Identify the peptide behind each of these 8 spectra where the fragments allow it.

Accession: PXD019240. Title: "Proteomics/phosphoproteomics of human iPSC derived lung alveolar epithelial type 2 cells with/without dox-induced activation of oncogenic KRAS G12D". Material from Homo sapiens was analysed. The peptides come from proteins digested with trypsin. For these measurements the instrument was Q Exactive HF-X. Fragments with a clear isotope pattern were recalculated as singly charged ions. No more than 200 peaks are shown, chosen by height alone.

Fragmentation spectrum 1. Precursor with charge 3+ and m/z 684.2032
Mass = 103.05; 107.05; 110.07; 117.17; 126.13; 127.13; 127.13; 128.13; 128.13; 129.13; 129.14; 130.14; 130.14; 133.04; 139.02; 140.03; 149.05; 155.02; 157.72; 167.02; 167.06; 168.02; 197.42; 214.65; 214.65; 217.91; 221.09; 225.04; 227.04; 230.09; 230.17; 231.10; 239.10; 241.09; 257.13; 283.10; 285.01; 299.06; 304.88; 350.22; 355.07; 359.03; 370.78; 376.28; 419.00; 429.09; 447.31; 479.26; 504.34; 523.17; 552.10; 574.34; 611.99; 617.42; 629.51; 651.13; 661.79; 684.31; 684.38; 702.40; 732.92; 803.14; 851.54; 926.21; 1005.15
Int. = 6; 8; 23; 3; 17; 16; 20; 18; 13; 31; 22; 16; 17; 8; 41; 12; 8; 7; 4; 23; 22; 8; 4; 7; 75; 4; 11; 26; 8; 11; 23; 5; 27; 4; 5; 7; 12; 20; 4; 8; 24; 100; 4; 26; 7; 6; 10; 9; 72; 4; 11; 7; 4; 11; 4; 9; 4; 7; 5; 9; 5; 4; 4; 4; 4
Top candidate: not identified
Measured neutral mass: 2049.588 Da

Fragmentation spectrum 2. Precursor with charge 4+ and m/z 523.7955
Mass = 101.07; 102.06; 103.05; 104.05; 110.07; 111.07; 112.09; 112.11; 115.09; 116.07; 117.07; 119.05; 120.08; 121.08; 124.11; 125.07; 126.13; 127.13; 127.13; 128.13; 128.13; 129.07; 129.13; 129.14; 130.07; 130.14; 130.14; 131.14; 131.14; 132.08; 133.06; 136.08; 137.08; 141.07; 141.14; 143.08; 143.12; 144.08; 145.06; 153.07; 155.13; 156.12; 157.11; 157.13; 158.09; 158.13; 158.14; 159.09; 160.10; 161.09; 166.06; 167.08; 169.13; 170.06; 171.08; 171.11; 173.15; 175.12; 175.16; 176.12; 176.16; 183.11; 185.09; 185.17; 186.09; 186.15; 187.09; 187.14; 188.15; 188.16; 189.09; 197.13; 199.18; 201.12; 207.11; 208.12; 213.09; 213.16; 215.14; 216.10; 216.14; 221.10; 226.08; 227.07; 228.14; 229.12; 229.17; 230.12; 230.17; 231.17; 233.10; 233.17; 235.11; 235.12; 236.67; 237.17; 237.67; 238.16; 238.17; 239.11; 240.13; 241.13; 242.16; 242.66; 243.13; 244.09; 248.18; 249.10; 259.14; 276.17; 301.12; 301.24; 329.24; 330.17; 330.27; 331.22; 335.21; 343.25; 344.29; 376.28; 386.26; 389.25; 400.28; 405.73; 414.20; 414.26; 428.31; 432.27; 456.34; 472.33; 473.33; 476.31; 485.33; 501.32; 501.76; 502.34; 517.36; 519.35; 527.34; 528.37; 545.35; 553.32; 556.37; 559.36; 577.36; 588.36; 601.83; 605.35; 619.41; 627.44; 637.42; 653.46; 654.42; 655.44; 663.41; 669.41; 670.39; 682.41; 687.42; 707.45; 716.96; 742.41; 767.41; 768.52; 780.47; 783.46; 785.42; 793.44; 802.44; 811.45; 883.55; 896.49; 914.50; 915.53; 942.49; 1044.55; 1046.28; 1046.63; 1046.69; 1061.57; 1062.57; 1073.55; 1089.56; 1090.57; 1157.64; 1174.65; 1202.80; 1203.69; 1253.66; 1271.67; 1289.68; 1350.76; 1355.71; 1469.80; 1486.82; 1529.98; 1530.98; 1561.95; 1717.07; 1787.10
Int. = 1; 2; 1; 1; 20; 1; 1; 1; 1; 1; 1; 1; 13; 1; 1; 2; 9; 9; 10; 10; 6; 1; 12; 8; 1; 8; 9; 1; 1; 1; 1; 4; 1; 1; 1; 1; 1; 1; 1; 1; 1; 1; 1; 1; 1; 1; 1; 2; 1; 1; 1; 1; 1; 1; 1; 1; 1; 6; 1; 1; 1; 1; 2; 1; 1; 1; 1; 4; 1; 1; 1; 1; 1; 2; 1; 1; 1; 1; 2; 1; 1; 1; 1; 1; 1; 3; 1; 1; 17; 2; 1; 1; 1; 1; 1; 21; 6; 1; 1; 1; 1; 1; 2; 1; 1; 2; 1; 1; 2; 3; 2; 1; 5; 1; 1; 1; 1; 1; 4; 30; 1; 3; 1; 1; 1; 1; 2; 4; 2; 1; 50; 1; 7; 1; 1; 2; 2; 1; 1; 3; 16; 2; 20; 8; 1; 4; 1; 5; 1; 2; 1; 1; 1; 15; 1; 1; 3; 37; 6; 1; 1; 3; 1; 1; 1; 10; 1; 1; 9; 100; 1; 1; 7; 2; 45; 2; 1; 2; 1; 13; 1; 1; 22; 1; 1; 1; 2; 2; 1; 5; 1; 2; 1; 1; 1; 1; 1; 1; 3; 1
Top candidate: [TMT6plex]-TTIHEMFLSTLDPK[TMT6plex] via the M+1 peak (0.90)
Molecular formula: C89[13C]8H157N19[15N]2O27S
Measured neutral mass: 2091.153 Da (M+1 peak)
Order not shown by the fragments: T10-L11
Assigned peaks:
y1	376.28
y2	473.33
y2++	237.17
y3	588.36
b1	331.22
b2	432.27
b3	545.35
b4	682.41
b5	811.45
b6	942.49
b7	1089.56
b8++	601.83
b9	1289.68
b2-H2O	414.26
b3-H2O	527.34
b5-H2O	793.44
b9-H2O	1271.67
a3	517.36
a5	783.46
a6	914.50
a7	1061.57
internal ST-CO	161.09
internal ST-H2O	171.08
internal LS-H2O	183.11
internal DP-CO	185.09
internal TI-CO	187.14
internal ST	189.09
internal TI-H2O	197.13
internal LS	201.12
internal DP	213.09
internal TI	215.14
internal LD	229.12
internal TLD	330.17
imm E	102.06
imm M	104.05
imm H	110.07
imm F	120.08
whole tag	230.17
reporter	126.13
reporter	127.13
reporter	127.13
reporter	128.13
reporter	128.13
reporter	129.13
reporter	129.14
reporter	130.14
reporter	130.14
reporter	131.14
reporter	131.14
imm H isotope	111.07
imm F isotope	121.08
internal TI-CO isotope	188.15
internal TI isotope	216.14
internal LD isotope	230.12
whole tag isotope	231.17
y2++ isotope	237.67
y2++ 2nd isotope	238.17
a7 isotope	1062.57
b7 isotope	1090.57

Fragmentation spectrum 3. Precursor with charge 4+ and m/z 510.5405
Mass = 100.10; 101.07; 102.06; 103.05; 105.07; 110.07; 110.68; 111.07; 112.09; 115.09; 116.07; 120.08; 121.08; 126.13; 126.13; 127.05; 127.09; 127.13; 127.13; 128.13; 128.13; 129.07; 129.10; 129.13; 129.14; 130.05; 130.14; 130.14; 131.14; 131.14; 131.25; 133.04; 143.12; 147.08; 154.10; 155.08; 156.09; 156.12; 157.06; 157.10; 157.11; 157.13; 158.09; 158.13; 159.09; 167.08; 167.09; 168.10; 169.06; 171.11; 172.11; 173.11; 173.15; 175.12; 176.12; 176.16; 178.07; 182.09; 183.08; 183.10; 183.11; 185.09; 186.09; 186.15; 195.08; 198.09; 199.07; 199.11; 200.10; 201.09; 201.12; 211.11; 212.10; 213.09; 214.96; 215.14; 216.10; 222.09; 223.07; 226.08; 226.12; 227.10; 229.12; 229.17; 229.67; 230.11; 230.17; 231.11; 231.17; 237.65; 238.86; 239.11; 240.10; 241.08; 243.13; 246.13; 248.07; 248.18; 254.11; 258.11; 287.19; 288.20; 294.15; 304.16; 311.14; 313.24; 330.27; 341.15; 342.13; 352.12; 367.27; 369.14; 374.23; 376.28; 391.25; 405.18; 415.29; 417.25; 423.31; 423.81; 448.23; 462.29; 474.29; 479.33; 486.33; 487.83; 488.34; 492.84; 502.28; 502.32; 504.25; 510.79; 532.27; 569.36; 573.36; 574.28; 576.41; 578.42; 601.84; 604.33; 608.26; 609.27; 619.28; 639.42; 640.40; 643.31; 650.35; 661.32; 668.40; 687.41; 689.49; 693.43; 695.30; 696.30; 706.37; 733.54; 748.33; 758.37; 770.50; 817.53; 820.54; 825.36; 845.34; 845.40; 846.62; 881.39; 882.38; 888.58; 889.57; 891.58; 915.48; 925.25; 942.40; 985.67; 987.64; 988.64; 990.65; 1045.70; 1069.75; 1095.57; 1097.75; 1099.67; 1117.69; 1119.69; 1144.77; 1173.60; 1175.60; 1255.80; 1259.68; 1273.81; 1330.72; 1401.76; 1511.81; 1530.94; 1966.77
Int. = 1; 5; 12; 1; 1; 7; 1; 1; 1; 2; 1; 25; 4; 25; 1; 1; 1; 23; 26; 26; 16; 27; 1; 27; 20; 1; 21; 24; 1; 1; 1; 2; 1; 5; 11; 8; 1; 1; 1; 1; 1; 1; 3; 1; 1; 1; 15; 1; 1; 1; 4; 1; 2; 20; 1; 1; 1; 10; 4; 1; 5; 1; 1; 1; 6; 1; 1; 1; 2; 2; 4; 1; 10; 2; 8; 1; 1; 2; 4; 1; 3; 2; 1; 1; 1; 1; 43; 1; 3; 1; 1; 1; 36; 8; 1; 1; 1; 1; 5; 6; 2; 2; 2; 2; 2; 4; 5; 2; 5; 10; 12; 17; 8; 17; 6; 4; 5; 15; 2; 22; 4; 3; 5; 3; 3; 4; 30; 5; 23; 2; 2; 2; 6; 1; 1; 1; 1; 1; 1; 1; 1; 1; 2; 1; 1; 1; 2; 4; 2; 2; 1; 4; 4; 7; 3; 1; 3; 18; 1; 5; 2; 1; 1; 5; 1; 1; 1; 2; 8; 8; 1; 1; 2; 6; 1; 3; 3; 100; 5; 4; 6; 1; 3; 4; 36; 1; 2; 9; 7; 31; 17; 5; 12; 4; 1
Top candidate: [TMT6plex]-M[Oxidation]NLC[Carbamidomethyl]WNEIK[TMT6plex]K[TMT6plex] (0.25)
Measured neutral mass: 2038.133 Da
Assigned peaks:
y1	376.28
y2	733.54
y2++	367.27
y3	846.62
y3++	423.81
y4++	488.34
b3	604.33
y4-H2O++	479.33
imm E	102.06
imm C(cam)	133.04
imm W	159.09
whole tag	230.17
reporter	126.13
reporter	126.13
reporter	127.13
reporter	127.13
reporter	128.13
reporter	128.13
reporter	129.13
reporter	129.14
reporter	130.14
reporter	130.14
reporter	131.14
reporter	131.14
whole tag isotope	231.17

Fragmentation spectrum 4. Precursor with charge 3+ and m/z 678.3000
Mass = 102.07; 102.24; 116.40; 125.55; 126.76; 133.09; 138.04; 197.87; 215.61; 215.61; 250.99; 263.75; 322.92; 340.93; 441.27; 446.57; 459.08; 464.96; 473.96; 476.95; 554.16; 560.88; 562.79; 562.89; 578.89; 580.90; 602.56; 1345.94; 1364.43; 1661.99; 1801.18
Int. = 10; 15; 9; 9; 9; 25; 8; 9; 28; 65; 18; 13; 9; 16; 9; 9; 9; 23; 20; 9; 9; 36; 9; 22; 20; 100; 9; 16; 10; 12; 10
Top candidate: no confident match
Measured neutral mass: 2031.878 Da

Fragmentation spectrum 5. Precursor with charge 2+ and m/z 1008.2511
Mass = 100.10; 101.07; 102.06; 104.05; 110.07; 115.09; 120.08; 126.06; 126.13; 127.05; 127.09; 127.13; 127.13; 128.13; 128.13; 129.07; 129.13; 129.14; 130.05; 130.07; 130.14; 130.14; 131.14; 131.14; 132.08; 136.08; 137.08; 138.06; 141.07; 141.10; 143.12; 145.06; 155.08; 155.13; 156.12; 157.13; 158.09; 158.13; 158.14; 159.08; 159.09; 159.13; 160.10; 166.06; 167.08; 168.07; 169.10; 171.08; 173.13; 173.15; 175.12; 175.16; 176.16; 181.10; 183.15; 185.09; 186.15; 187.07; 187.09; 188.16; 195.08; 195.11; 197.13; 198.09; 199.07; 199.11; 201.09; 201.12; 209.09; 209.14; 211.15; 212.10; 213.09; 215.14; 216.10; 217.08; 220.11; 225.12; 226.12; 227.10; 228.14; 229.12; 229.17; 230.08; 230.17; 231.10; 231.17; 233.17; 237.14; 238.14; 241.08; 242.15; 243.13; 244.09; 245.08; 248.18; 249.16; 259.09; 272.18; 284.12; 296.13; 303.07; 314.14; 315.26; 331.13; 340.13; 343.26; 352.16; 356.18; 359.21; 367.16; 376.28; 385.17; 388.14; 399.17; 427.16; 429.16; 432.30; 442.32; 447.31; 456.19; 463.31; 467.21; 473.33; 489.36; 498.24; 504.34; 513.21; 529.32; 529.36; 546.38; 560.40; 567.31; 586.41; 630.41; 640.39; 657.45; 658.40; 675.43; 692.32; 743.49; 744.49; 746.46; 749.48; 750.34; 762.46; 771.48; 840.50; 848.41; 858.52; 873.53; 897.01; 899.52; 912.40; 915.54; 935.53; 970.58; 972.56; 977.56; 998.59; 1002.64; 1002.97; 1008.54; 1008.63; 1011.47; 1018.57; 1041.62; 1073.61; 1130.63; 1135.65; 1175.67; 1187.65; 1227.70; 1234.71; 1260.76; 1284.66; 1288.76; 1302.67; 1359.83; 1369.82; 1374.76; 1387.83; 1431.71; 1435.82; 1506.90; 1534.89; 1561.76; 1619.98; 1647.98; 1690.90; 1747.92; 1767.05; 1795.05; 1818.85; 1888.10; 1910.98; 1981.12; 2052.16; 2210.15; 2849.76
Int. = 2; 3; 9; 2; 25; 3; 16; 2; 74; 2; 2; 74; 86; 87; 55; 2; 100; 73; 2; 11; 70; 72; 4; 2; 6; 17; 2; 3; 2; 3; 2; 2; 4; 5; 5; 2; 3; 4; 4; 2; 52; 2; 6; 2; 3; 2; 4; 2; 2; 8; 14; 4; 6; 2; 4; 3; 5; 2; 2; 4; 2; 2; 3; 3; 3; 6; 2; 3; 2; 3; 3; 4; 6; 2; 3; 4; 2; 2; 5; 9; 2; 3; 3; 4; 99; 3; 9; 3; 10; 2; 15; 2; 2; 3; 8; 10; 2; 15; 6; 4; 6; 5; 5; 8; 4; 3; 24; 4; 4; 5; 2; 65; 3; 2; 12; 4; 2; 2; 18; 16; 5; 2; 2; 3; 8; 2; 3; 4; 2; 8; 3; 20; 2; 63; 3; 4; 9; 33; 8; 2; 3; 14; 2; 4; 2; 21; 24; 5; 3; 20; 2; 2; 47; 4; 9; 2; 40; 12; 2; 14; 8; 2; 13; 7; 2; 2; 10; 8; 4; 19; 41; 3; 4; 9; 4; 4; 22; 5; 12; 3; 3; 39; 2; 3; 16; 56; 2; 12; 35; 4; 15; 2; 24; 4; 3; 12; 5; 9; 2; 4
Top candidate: no reliable match
Measured neutral mass: 2014.488 Da

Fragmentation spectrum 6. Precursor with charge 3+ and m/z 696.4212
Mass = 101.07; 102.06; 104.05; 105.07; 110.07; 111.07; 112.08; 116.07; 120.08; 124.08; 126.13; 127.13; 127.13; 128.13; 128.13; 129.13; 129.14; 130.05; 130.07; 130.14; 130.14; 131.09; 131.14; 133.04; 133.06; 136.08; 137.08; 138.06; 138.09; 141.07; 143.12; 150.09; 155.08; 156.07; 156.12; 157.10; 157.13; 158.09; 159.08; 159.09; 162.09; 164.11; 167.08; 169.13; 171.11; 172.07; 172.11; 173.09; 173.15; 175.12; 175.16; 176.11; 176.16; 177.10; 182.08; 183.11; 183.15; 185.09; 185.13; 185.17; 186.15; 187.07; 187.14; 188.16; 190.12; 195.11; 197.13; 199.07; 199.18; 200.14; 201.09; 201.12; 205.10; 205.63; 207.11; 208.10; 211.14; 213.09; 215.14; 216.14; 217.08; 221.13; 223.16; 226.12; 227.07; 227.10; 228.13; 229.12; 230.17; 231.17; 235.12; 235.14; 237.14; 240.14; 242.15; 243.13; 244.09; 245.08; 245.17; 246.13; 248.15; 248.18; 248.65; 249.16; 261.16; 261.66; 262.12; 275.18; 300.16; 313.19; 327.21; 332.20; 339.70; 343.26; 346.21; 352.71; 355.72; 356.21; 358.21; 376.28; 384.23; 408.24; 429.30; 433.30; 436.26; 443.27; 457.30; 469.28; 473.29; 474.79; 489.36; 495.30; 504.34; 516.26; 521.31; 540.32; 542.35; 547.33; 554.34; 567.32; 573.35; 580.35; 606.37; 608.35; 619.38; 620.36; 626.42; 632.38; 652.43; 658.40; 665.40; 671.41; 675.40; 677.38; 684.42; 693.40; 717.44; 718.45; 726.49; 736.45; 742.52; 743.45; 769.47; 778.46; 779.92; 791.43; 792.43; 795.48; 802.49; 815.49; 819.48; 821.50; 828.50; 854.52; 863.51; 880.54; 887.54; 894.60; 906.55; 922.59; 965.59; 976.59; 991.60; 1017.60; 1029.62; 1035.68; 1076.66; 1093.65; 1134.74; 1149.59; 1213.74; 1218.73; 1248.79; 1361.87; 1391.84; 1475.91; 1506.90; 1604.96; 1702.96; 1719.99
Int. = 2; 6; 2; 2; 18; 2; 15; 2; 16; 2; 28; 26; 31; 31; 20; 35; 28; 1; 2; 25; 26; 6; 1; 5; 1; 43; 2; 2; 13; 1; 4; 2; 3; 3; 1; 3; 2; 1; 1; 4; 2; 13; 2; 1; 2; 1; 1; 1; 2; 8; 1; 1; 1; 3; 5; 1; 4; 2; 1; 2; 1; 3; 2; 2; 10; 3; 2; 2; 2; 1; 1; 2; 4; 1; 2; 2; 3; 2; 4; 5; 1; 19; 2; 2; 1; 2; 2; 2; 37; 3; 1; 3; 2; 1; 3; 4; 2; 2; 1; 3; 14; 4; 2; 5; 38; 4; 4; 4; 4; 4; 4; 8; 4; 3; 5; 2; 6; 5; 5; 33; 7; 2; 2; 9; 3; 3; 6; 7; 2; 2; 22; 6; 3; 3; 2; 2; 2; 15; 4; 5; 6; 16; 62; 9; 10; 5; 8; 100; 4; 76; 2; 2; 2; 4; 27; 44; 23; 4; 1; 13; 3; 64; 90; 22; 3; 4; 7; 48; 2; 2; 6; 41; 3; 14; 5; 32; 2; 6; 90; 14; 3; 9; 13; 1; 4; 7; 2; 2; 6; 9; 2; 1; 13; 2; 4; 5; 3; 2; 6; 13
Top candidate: not identified
Measured neutral mass: 2086.242 Da

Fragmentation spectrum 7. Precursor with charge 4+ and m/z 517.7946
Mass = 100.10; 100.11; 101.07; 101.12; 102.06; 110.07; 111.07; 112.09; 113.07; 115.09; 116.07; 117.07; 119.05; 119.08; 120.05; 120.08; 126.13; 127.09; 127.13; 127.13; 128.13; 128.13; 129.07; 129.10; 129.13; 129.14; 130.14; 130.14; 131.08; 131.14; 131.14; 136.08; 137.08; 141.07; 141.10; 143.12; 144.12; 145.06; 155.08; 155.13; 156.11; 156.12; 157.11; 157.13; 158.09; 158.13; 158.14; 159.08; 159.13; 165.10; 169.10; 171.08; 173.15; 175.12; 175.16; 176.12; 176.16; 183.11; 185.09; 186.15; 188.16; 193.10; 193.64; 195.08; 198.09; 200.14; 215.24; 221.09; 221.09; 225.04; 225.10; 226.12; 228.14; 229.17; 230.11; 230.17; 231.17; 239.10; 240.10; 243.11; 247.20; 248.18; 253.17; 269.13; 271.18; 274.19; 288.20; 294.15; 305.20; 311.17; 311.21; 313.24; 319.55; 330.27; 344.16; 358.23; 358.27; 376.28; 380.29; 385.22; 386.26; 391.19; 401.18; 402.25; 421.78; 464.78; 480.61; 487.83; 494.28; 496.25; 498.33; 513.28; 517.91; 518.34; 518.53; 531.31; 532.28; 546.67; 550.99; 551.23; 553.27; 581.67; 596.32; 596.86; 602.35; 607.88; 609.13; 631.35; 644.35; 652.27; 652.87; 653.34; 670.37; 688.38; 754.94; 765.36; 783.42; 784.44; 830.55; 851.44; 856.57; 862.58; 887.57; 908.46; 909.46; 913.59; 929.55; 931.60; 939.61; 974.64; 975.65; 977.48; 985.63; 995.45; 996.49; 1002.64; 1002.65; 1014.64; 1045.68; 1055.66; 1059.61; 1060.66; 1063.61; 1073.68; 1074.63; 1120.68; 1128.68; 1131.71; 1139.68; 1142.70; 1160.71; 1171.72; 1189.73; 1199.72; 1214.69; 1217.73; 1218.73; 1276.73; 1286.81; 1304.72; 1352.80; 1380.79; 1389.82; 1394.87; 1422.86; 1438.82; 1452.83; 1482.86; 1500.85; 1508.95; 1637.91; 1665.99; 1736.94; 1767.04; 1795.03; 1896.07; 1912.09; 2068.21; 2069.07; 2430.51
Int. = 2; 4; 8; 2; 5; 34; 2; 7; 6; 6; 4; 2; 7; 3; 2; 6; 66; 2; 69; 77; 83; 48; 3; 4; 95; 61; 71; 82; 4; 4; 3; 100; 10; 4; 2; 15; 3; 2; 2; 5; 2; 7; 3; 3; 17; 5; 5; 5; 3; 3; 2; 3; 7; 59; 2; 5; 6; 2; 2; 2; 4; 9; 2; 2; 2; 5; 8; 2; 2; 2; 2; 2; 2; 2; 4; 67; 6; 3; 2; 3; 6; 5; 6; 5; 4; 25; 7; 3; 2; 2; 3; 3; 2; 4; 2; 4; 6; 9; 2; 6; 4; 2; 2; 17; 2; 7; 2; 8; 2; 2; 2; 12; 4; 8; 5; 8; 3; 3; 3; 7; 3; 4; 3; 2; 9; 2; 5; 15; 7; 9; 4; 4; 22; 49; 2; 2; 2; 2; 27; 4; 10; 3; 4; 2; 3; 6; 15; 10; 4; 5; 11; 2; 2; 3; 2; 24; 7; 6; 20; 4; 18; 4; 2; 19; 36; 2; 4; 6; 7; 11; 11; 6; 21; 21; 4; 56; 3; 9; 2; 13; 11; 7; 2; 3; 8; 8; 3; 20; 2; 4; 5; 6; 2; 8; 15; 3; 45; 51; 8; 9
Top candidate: no confident match
Measured neutral mass: 2067.149 Da

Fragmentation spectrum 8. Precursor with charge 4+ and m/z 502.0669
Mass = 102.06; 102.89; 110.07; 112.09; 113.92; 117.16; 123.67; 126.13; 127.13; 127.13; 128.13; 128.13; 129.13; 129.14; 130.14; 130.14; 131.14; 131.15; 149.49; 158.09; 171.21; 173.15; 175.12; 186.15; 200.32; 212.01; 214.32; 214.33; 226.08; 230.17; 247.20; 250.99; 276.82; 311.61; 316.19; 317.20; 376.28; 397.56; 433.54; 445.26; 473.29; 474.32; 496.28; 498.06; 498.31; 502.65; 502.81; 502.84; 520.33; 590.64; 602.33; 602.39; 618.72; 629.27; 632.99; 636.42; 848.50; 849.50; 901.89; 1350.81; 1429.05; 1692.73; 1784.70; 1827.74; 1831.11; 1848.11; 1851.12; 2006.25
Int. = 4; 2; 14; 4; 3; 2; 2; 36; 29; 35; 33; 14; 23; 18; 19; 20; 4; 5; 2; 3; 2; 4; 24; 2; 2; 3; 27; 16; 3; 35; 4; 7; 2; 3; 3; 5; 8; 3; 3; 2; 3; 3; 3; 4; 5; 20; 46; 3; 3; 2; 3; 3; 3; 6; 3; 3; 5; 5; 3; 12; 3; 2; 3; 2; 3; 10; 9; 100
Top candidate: no confident match
Measured neutral mass: 2004.238 Da